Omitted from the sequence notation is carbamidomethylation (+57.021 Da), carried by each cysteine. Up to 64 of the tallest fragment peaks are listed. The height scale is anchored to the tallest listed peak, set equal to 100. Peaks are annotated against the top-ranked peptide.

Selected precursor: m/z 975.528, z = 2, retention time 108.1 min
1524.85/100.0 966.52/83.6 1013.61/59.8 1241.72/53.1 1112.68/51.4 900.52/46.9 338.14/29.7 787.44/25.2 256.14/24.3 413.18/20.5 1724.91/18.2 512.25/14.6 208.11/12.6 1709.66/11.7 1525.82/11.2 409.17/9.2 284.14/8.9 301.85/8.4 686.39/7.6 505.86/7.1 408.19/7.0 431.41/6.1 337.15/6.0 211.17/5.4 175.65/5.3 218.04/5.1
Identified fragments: 686.39 (y_7) | 787.44 (y_8 +T) | 900.52 (y_9 +L) | 1013.61 (y_10 +I) | 1112.68 (y_11 +V) | 1241.72 (y_12 +E) | 1524.85 (y_14 +PW) | 208.11 (b_2-H2O) | 337.15 (b_3-H2O) | 338.14 (b_3-NH3) | 408.19 (b_4-H2O) | 409.17 (b_4-NH3) | 966.52 (precursor-H2O^2) | 256.14 (internal-PW-CO) | 284.14 (internal-PW) | 413.18 (internal-PWE) | 512.25 (internal-PWEV)
Call: QPEAPWEVILTNVVGAAR
Match confidence: 0.90
Modifications: none; Chemical formula: C88H140N24O26; Observed mass: 1949.041 Da; Order taken from the database: Q1-A4, P5-W6, N12-R18

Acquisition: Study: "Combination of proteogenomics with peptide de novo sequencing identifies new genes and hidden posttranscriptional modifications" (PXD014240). The sample was obtained from Sordaria macrospora. Digest: trypsin.